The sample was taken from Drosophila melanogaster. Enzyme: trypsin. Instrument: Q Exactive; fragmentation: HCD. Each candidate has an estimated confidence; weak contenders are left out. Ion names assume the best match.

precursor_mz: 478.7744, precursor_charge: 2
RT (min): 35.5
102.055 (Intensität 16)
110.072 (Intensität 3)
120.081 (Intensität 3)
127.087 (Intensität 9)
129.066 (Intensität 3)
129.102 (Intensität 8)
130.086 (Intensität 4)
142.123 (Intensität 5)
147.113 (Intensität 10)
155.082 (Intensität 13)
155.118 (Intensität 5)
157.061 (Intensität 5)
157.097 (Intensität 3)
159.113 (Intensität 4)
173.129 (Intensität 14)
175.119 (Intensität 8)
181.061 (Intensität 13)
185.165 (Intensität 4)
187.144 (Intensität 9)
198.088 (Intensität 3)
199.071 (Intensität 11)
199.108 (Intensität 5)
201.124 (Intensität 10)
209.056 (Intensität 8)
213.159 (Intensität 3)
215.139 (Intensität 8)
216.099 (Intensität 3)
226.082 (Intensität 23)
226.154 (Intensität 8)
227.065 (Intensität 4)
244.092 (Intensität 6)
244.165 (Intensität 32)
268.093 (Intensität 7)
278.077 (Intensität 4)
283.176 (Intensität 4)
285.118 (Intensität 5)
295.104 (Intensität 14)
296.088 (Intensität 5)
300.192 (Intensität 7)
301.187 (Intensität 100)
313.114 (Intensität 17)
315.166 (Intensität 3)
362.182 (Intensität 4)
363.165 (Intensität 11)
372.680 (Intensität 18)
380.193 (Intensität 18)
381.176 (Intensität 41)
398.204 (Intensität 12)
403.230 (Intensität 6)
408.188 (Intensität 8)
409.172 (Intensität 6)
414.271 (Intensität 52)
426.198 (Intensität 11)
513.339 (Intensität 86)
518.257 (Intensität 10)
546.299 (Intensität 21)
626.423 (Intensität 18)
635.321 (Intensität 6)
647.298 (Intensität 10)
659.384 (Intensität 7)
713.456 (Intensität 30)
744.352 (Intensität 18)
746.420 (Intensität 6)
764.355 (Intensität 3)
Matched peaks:
y1 147.113
y2 244.165
y3 301.187
y4 414.271
y5 513.339
y6 626.423
y7 713.456
b2 244.092
y1-H2O 129.102
y1-NH3 130.086
y2-H2O 226.154
y3-H2O 283.176
b2-H2O 226.082
b2-NH3 227.065
b3-H2O 313.114
b4-H2O 426.198
a1 102.055
a2 216.099
internal GP-CO 127.087
internal GP 155.082
internal SI-CO 173.129
internal IV-CO 185.165
internal SI 201.124
internal IV 213.159
internal SIV 300.192
internal NSI 315.166
Putative IDs:
* ENSIVIGPK (confident)
Modifications: none
Monoisotopic mass: 955.5338 Da
Backbone bonds with an ion: 7 of 8
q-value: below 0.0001
Source protein: FACT complex subunit spt16 (dre4, Q8IRG6)
Neutral mass: 955.534 Da
Residues whose order the peaks leave open: E1-N2